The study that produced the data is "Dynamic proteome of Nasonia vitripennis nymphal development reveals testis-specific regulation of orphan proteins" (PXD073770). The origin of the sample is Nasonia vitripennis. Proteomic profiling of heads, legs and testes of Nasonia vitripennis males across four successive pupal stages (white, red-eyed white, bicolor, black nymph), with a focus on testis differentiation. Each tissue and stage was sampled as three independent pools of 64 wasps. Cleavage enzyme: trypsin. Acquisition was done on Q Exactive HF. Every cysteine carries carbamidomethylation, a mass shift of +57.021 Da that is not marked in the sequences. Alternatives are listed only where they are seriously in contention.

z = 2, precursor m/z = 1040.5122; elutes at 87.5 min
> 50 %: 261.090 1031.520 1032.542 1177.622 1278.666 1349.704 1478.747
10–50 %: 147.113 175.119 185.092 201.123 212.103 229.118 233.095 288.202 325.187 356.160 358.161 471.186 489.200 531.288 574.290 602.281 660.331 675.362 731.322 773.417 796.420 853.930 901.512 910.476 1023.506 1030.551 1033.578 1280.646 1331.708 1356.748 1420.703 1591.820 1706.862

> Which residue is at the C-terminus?
R, arginine.

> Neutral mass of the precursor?
The calculation (m/z − 1.00728) × 2 returns 2079.010 Da.

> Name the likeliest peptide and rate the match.
EMIDLEATFEKLENELR (99%)

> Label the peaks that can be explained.
y1 (175.119) | int(ID-CO) (201.123) | int(ID) (229.118) | a2 (233.095) | b2 (261.090) | y2 (288.202) | b3-H2O (356.160) | int(DLE) (358.161) | b4-H2O (471.186) | b4 (489.200) | y4 (531.288) | a5 (574.290) | b5 (602.281) | y5 (660.331) | y11 2+ (675.362) | b6 (731.322) | y6 (773.417) | y13 2+ (796.420) | y14 2+ (853.930) | y7 (901.512) | y15 2+ (910.476) | y8 (1030.551) | parent-H2O 2+ (1031.520) | y9 (1177.622) | y10 (1278.666) | y11-H2O (1331.708) | y11 (1349.704) | b12 (1420.703) | y12 (1478.747) | y13 (1591.820) | y14 (1706.862)